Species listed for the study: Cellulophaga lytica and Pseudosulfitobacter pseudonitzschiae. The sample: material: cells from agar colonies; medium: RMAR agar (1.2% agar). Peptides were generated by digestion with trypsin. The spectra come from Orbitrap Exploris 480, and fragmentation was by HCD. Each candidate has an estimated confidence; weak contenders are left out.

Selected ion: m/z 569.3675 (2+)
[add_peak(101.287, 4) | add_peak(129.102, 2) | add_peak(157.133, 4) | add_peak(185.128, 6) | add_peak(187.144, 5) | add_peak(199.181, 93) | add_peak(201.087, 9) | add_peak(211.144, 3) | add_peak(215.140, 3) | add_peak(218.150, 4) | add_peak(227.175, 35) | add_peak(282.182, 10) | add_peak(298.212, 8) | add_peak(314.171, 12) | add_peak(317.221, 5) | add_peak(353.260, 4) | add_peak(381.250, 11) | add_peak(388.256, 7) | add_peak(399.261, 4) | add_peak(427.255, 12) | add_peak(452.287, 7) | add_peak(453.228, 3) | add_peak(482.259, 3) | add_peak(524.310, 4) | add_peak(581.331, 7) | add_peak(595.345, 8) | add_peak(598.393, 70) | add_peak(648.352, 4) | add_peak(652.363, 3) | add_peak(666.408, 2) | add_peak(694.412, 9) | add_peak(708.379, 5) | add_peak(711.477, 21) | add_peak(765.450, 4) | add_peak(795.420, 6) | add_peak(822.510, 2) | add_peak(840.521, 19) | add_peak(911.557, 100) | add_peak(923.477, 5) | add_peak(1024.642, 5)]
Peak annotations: {"y2 +AK": 218.150, "y3 +V": 317.221, "y4 +A": 388.256, "y6 +PL": 598.393, "y7 +I": 711.477, "y8 +E": 840.521, "y9 +A": 911.557, "y10 +I": 1024.642, "b2 +LI": 227.175, "b3 +A": 298.212, "b4 +E": 427.255, "y1-H2O": 129.102, "y8-H2O": 822.510, "a2": 199.181, "a4": 399.261, "int IA-CO": 157.133, "int IA": 185.128, "int AE": 201.087, "int IP": 211.144, "int PLA": 282.182, "int IAE": 314.171, "int PLAV": 381.250, "int PLAVA": 452.287}
Interpretation: LIAEIPLAVAK
Estimated probability: 0.99
Mods: none | Formula: C54H96N12O14 | Calculated monoisotopic mass: 1136.7169 Da | Error: +3.1 ppm | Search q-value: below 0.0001 | Protein's organism: Cellulophaga lytica | Measured neutral mass: 1136.720 Da